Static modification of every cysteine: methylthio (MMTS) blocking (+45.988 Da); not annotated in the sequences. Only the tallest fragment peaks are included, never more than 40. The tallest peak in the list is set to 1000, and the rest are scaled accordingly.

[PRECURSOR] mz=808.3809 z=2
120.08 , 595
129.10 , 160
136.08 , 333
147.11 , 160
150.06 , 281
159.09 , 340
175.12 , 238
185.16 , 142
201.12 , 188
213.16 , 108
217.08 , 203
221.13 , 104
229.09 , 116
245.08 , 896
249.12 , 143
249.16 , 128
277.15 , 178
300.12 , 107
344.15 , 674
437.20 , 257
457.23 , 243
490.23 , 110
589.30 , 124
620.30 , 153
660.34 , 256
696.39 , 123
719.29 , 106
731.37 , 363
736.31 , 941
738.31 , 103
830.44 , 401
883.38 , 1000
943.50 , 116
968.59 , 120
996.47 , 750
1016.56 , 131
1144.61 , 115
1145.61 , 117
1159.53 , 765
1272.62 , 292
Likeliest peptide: DEVLYLFPSDLCR, 99%
PTMs: only the fixed ones; Chemical formula: C72H110N16O22S2; Monoisotopic mass: 1614.7422 Da; Explained intensity: 70%; Bonds covered: 8 of 12; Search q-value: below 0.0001; Residues whose order the peaks leave open: D1-E2, P8-D10, L11-C12
Identified fragments:
120.08 , 595 <immonium F>
129.10 , 160 <?>
136.08 , 333 <immonium Y>
147.11 , 160 <?>
150.06 , 281 <?>
159.09 , 340 <?>
175.12 , 238 <y1>
185.16 , 142 <internal VL-CO>
201.12 , 188 <?>
213.16 , 108 <internal VL>
217.08 , 203 <a2>
221.13 , 104 <?>
229.09 , 116 <?>
245.08 , 896 <b2>
249.12 , 143 <?>
249.16 , 128 <internal LY-CO>
277.15 , 178 <internal LY>
300.12 , 107 <internal PSD>
344.15 , 674 <b3>
437.20 , 257 <y3>
457.23 , 243 <b4>
490.23 , 110 <y8-NH3++>
589.30 , 124 <?>
620.30 , 153 <b5>
660.34 , 256 <?>
696.39 , 123 <?>
719.29 , 106 <y6-NH3>
731.37 , 363 <?>
736.31 , 941 <y6>
738.31 , 103 <?>
830.44 , 401 <?>
883.38 , 1000 <y7>
943.50 , 116 <?>
968.59 , 120 <?>
996.47 , 750 <y8>
1016.56 , 131 <?>
1144.61 , 115 <?>
1145.61 , 117 <?>
1159.53 , 765 <y9>
1272.62 , 292 <y10>
Likely interfering peptide: TASEMVLADDNFSTIVAAVEEGR [z=3] - 589.30 (y5) | 660.34 (y6) | 731.37 (y7) | 830.44 (y8)

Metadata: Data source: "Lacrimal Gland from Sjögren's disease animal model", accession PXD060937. Species sampled: Mus musculus. Sample details: material: lacrimal gland; strain: NOR/LtJ (NOD-derived); health: Sjögren's disease model (dry eye); time: 38 weeks of age; extract: urea lysate, S-Trap tryptic digest. Digest: trypsin. Instrument: Orbitrap Fusion ETD, HCD.